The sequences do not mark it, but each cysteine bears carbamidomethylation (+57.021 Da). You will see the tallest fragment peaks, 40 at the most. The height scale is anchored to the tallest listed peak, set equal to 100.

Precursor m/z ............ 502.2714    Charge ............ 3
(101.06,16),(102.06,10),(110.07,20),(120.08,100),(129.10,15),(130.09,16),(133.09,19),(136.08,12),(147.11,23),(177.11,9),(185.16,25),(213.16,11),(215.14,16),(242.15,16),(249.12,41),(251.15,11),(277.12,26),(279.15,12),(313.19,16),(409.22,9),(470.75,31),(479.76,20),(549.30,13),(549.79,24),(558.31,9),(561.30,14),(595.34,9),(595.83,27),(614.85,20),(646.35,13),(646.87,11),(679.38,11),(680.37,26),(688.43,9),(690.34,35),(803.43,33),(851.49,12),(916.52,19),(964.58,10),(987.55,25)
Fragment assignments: 147.11 is y1 +K; 561.30 is y4 +EER; 690.34 is y5 +E; 803.43 is y6 +L; 916.52 is y7 +L; 987.55 is y8 +A; 558.31 is y9++ +Q; 614.85 is y10++ +L; 679.38 is y11++ +E; 277.12 is b2 +FE; 129.10 is y1-H2O; 130.09 is y1-NH3; 549.30 is y9-H2O++; 549.79 is y9-NH3++; 249.12 is a2; 242.15 is internal LQ; 313.19 is internal LQA; 102.06 is immonium E; 120.08 is immonium F
Proposed peptides:
1) FELQALLEEERK 0.99
Modifications: none | Mass error: -0.6 ppm | Intensity explained: 59% | Protein: Sarcolemmal membrane-associated protein (SLMAP, Q14BN4) | Protein's organism: Homo sapiens | Measured neutral mass: 1503.792 Da

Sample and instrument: The sample analysed here came from Homo sapiens. Note that fragmentation was by HCD.